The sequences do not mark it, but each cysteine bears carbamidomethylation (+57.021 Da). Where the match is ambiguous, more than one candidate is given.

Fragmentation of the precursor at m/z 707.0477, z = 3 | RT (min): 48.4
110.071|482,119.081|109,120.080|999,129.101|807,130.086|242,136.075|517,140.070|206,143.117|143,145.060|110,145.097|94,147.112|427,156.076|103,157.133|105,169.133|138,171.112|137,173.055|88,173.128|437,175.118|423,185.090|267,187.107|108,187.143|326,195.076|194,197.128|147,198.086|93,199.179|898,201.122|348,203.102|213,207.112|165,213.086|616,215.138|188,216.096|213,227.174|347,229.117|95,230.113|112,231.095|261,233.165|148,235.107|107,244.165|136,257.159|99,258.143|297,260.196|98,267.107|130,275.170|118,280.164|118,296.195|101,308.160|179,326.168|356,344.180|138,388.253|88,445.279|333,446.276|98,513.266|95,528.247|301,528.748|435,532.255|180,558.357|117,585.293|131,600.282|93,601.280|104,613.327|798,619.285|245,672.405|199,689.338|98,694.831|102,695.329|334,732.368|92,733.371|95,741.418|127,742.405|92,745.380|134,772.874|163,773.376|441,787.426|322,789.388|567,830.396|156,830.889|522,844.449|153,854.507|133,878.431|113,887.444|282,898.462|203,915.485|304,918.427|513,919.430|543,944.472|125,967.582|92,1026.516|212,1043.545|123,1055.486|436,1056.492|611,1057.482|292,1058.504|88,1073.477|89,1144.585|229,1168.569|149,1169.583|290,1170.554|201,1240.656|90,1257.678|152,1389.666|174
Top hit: LLSFSQSVLTQQDNLGLQK
Conf.: 99%
Other possibilities: none in contention
PTMs: none; Molecular formula: C93H155N25O31; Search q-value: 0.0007; From protein: Centrosomal protein of 295 kDa (CEP295, Q9C0D2); Taxon: Homo sapiens; Precursor neutral mass: 2118.121 Da; Order not shown by the fragments: S3-V8
Peak assignments:
- 120.080: imm F
- 129.101: y1-H2O
- 130.086: y1-NH3
- 147.112: y1
- 199.179: a2
- 227.174: b2
- 257.159: y2-H2O
- 258.143: y2-NH3
- 275.170: y2
- 296.195: b3-H2O
- 388.253: y3
- 445.279: y4
- 513.266: y9-H2O²⁺
- 558.357: y5
- 672.405: y6
- 745.380: b7-H2O
- 787.426: y7
- 844.449: b8-H2O
- 898.462: y8-NH3
- 915.485: y8
- 1026.516: y9-NH3
- 1043.545: y9
- 1144.585: y10
- 1240.656: y11-NH3
- 1257.678: y11

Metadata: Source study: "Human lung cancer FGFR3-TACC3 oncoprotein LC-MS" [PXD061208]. Biological source: Homo sapiens. Sample conditions: strain: A549; material: cell lysate immunoprecipitate; extract: anti-FLAG immunoprecipitation. The digest was prepared with trypsin. Spectra were recorded on Orbitrap Exploris 480 using HCD fragmentation.